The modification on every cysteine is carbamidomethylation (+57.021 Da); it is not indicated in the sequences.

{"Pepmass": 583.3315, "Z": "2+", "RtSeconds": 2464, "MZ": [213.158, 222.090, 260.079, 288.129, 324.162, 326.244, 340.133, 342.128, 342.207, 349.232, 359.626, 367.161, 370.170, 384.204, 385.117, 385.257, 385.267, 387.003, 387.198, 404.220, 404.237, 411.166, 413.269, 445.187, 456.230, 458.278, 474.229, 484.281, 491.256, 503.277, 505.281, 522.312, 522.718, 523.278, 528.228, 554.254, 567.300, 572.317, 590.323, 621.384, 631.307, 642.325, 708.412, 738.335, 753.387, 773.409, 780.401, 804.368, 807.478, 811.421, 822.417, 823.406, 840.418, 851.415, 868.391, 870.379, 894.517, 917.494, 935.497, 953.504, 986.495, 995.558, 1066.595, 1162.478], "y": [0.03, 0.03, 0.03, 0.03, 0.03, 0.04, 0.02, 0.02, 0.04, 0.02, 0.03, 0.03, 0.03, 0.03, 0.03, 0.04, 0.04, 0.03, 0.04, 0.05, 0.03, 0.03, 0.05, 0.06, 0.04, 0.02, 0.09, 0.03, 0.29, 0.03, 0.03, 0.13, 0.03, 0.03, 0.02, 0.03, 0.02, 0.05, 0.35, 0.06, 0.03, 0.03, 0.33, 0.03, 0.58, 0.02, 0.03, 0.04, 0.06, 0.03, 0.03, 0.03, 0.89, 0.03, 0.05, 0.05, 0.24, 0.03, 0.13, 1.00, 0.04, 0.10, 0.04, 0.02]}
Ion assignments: y3 +QTR = 404.220 | y4 +S = 491.256 | y5 +V = 590.323 | y6 +Y = 753.387 | y7 +S = 840.418 | y8 +L = 953.504 | y9 +I = 1066.595 | b2 +VI = 213.158 | b3 +L = 326.244 | b4 +S = 413.269 | y3-NH3 = 387.198 | y4-NH3 = 474.229 | y5-H2O = 572.317 | y7-H2O = 822.417 | y7-NH3 = 823.406 | y8-H2O = 935.497
Candidate sequences:
1) VILSYVSQTR | 0.99
Modified residues: none
Error: -1.6 ppm
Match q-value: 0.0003
Measured neutral mass: 1164.648 Da
Order not fixed by the main ion series: Q8-R10

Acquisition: The proteins had been digested by trypsin. The mass spectrometer was timsTOF Pro.